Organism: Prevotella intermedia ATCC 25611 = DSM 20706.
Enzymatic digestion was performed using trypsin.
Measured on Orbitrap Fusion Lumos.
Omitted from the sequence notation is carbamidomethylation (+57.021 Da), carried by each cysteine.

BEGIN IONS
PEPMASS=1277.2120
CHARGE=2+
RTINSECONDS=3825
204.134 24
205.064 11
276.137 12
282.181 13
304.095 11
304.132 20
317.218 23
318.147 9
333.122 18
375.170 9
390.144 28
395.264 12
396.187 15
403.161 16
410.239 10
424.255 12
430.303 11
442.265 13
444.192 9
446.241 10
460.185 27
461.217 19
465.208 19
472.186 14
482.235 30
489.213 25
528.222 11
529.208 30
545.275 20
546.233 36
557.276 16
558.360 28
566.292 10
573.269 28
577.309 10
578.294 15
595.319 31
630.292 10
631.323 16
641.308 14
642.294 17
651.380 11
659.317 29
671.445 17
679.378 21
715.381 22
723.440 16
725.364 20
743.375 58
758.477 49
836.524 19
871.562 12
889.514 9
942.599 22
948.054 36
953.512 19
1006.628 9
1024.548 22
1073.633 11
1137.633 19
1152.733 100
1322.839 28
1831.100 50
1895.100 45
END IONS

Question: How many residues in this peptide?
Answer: 27 amino acid residues.

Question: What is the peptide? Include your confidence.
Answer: NAM[Oxidation]GVGIPGTGM[Oxidation]IGLPIAISLGALIGK
Conf.: 0.99

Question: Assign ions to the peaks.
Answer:
204.134 y2
317.218 y3
430.303 y4
558.360 y6
671.445 y7
758.477 y8
871.562 y9
942.599 y10
1152.733 y12
1322.839 y14
1895.100 y20
948.054 y20(2+)
333.122 b3
390.144 b4
489.213 b5
546.233 b6
659.317 b7
1831.100 y20-CH4SO
1073.633 y23-H2O(2+)
472.186 b5-NH3
482.235 b6-CH4SO
528.222 b6-H2O
529.208 b6-NH3
595.319 b7-CH4SO
641.308 b7-H2O
642.294 b7-NH3
461.217 a5
631.323 a7
205.064 internal-M[Oxidation]G
282.181 internal-PIA
304.132 internal-M[Oxidation]GV
318.147 internal-GM[Oxidation]I
375.170 internal-AM[Oxidation]GV
395.264 internal-LPIA
460.185 internal-PGTGM[Oxidation]
573.269 internal-PGTGM[Oxidation]I

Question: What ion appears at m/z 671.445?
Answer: Assignment for m/z 671.445: y7, i.e. the last 7 residues (LGALIGK), charge 1+.

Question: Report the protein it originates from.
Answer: UPF0597 protein CLI71_04110 (CLI71_04110, A0A2A6EGP1), residues 59 to 85; the same sequence is also encoded elsewhere (other genes: 11).

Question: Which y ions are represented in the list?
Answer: y2, y3, y4, y6, y7, y8, y9, y10, y12, y14 and y20.

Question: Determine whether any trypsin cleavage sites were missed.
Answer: None were missed.